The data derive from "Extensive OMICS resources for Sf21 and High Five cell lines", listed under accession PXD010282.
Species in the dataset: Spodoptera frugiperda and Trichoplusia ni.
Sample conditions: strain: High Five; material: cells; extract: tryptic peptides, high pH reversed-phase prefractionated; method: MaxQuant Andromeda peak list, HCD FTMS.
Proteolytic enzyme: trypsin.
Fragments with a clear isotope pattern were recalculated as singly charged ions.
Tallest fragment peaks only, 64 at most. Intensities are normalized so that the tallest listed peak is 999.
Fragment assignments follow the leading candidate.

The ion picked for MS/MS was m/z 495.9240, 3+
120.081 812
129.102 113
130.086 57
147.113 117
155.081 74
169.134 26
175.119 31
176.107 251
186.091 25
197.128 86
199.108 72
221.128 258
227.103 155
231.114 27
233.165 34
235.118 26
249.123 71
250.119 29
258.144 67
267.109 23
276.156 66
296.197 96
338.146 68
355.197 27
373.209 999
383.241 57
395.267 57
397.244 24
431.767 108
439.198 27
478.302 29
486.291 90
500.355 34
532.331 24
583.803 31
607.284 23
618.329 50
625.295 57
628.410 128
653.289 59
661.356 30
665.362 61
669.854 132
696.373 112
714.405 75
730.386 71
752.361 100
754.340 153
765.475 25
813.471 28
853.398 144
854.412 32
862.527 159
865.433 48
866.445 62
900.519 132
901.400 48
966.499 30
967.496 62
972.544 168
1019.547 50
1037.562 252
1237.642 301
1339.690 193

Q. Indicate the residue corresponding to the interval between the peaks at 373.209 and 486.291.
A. The peaks are 113.082 apart, matching leucine or isoleucine (L/I) with residue mass 113.084.

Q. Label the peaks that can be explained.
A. 147.113 y1 +K, 276.156 y2 +E, 373.209 y3 +P, 486.291 y4 +I, 714.405 y6 +EV, 813.471 y7 +V, 1037.562 y9 +HS, 583.803 y10²⁺ +E, 1237.642 y11 +A, 669.854 y12²⁺ +T, 249.123 b2 +FT, 901.400 b8, 129.102 y1-H2O, 130.086 y1-NH3, 258.144 y2-H2O, 355.197 y3-H2O, 1019.547 y9-H2O, 231.114 b2-H2O, 754.340 b7-H2O, 221.128 a2, 199.108 internal PE-CO, 227.103 internal PE, 267.109 internal EH, 338.146 internal AEH, 120.081 F immonium

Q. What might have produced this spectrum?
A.
* FTAEHSVEVIPEK	high

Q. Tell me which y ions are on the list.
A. y1, y2, y3, y4, y6, y7, y9, y10, y11 and y12.